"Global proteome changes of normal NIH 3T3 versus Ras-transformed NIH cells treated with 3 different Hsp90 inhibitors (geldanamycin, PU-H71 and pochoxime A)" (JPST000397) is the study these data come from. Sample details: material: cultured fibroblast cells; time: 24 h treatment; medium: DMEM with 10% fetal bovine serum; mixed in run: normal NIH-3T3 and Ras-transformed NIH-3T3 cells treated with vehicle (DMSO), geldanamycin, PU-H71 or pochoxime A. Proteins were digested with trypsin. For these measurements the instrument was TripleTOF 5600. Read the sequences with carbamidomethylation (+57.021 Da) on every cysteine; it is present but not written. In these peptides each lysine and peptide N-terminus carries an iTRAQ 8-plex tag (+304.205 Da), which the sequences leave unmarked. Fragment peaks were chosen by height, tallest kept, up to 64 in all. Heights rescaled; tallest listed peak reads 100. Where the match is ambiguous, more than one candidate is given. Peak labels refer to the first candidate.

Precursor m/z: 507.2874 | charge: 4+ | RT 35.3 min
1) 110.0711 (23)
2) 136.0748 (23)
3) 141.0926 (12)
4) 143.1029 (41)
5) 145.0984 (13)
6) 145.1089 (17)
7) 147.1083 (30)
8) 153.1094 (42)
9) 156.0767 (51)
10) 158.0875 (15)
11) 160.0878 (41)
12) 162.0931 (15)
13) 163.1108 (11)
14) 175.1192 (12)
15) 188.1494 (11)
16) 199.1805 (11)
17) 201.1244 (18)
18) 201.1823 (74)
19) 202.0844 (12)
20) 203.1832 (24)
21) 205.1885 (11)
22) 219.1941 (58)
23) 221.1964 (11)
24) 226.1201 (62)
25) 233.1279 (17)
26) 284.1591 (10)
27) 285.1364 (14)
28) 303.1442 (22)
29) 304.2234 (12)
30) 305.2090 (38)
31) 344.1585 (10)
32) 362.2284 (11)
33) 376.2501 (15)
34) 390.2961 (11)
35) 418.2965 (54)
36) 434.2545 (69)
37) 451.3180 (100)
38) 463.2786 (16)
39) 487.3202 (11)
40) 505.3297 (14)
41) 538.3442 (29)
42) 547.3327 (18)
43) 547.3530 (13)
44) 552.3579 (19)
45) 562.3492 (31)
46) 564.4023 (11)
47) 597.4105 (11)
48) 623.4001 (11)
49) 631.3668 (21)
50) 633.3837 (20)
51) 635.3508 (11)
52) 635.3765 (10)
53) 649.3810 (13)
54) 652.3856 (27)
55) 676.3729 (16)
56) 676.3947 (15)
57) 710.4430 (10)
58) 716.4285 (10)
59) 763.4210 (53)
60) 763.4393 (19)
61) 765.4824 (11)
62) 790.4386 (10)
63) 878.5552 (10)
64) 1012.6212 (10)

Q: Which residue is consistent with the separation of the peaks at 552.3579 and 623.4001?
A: With a residue mass of 71.0371, alanine (A) matches the gap of 71.0422.

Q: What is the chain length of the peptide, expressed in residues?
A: It has 13 residues.

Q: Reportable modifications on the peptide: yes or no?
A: None to report.

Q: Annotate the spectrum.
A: 451.3180 (y(1)); 434.2545 (b(1)); 305.2090 (cleaved tag); 552.3579 (y(2)); 547.3327 (b(2)); 676.3729 (b(3)); 623.4001 (y(3)); 710.4430 (y(4)); 790.4386 (b(4))

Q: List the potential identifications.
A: ELENANDLLSATK
Probability correct: 99%
Other contenders: none in contention